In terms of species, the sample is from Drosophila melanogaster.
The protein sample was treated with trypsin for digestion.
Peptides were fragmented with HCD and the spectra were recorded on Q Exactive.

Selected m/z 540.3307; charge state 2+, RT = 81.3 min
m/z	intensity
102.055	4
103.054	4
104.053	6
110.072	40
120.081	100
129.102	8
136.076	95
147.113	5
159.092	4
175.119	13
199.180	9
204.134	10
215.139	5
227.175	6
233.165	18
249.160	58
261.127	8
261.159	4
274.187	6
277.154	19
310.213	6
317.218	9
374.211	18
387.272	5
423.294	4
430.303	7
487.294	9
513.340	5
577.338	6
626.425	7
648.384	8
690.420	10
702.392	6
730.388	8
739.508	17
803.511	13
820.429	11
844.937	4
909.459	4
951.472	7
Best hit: YLLLM[+15.9949]LLGK
Assignment confidence: 99%
Chemical formula: C52H90N10O12S | Calculated monoisotopic mass: 1078.6460 Da | Precursor mass error: +0.7 ppm | Bonds covered: 7 of 8 | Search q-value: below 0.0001 | Order taken from the database: Y1-L2
Peak annotations:
147.11 y1
204.13 y2
317.22 y3
430.30 y4
577.34 y5
690.42 y6
803.51 y7
277.15 b2
129.10 y1-H2O
513.34 y5-CH4SO
626.43 y6-CH4SO
739.51 y7-CH4SO
249.16 a2
199.18 internal-LL-CO
227.18 internal-LL
261.13 internal-LM[+15.9949]
374.21 internal-LLM[+15.9949]
487.29 internal-LLLM[+15.9949]
104.05 immonium M
136.08 immonium Y